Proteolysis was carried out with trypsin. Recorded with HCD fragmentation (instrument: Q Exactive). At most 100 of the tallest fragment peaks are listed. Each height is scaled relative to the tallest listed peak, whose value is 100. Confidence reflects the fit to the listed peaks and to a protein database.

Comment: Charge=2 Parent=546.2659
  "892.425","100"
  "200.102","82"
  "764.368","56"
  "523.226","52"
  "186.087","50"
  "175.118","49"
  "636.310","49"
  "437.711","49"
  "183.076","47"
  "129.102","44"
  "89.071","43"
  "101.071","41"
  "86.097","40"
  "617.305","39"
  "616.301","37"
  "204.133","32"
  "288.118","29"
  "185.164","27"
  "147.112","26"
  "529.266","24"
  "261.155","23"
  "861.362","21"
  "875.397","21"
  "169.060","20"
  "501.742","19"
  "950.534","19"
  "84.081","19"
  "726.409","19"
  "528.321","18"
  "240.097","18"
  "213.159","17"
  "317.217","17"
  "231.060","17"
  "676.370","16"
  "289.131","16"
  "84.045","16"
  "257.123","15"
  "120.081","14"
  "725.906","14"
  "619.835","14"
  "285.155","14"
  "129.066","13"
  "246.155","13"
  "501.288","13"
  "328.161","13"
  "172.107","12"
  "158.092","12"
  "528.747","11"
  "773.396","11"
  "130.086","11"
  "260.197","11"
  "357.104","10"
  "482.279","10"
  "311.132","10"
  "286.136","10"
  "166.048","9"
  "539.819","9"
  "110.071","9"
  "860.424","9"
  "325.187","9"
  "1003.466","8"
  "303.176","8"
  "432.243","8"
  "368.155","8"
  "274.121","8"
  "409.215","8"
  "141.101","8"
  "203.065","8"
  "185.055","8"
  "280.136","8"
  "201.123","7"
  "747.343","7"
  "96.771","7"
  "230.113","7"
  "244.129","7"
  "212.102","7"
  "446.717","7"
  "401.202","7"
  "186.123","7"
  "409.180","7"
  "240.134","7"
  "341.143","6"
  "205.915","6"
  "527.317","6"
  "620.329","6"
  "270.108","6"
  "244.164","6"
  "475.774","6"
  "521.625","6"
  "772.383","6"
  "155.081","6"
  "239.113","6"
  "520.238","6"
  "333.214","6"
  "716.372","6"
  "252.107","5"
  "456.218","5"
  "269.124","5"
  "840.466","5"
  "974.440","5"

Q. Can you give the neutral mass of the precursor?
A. 1090.517 Da, the result of (m/z minus 1.00728) times 2.

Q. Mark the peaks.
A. {"y1 +R": 175.118, "y2 +A": 246.155, "y3 +M[Dioxidation]": 409.180, "y4 +N": 523.226, "y5 +L": 636.310, "y6 +Q": 764.368, "y7 +Q": 892.425, "y7^2": 446.717, "b2 +AQ": 200.102, "b3 +Q": 328.161, "b4 +Q": 456.218, "y1-17": 158.092, "y6-17": 747.343, "y7-17": 875.397, "y8-17": 1003.466, "b2-17": 183.076, "b3-17": 311.132, "a2": 172.107, "imm(Q-17)": 84.045, "imm(L/I)": 86.097, "imm(Q)": 101.071}

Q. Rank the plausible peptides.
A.
* AQQQLNM[Dioxidation]AR - 0.90

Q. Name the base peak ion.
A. m/z 892.425: y7, the last 7 residues (QQLNMAR), charge 1+.

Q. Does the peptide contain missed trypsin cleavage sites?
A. The peptide contains none.